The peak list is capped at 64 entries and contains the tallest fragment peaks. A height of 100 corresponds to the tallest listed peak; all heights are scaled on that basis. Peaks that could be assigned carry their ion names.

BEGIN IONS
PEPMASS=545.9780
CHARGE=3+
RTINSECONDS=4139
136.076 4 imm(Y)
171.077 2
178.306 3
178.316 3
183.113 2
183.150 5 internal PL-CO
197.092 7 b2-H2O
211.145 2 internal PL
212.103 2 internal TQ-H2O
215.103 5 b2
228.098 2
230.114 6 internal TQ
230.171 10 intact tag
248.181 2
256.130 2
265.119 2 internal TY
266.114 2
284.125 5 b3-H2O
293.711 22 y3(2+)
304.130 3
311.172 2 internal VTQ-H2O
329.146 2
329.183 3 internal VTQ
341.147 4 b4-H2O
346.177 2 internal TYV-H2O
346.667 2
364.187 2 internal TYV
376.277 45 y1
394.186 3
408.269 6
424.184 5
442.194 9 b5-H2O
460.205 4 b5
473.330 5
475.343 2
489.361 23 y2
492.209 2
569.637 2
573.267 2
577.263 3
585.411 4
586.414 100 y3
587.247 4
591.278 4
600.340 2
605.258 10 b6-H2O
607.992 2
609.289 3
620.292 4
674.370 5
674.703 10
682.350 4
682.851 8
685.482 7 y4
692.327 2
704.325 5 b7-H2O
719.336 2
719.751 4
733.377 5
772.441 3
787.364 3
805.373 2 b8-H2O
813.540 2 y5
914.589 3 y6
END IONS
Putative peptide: (+42.01)-ATSGTYVTQVPLK(+229.16), firm
Calculated monoisotopic mass: 1634.9082 Da
Error: +2.4 ppm
Share of listed intensity explained: 71%
Cleavages seen: 8 of 12
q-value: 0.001

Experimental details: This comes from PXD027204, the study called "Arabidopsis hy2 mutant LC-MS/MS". organism=Arabidopsis thaliana. The sample: strain: Col-4; material: seedlings; genotype: wild type; medium: half-strength Murashige and Skoog, 1% sucrose, agar; fraction: 5. Enzymatic digestion was performed using trypsin. The instrument in this experiment was Orbitrap Fusion Lumos; ions were fragmented by HCD.